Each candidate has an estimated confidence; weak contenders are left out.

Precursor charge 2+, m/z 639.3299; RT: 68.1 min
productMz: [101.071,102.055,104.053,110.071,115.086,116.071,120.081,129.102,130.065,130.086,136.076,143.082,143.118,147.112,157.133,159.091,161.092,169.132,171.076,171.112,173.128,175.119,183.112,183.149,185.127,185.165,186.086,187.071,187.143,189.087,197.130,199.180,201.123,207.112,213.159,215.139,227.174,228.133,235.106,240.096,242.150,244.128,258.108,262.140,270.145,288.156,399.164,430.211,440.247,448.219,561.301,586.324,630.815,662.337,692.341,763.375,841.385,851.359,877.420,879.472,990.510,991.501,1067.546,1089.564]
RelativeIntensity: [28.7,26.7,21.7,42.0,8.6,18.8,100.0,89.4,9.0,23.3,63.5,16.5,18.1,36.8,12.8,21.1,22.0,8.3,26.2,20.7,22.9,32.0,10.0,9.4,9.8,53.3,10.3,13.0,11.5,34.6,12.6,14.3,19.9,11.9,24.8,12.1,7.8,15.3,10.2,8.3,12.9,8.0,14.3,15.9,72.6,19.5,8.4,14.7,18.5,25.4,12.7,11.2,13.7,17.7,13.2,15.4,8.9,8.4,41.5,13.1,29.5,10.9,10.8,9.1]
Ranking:
1. STVINAMLWDK (confidence 99%)
Modifications: none
Elemental formula: C57H92N14O17S
Cleavages seen: 9 of 10
Source protein: Mitofusin-2 (MFN2, O95140)
Protein positions: 110-120
Organism: Homo sapiens
Stretches of unproven order: S1-T2
Ions assigned: 129.102 y1-H2O | 270.145 b3-H2O | 877.420 y7 | 147.112 y1 | 189.087 b2 | 990.510 y8 | 171.076 b2-H2O | 448.219 y3 | 130.086 y1-NH3 | 161.092 a2 | 104.053 imm M | 159.091 imm W | 288.156 b3 | 262.140 y2 | 763.375 y6 | 430.211 y3-H2O | 630.815 prec-NH3 2+ | 692.341 y5 | 561.301 y4 | 586.324 b6 | 1089.564 y9 | 244.128 y2-H2O

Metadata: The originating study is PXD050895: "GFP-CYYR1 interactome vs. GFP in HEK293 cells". The sample under study is from Homo sapiens. Sample details: strain: HEK293; material: cell lysate; extract: GFP-Trap affinity pull-down. Digestion protease: trypsin. Instrument used: Q Exactive HF-X. Fragmentation used: HCD.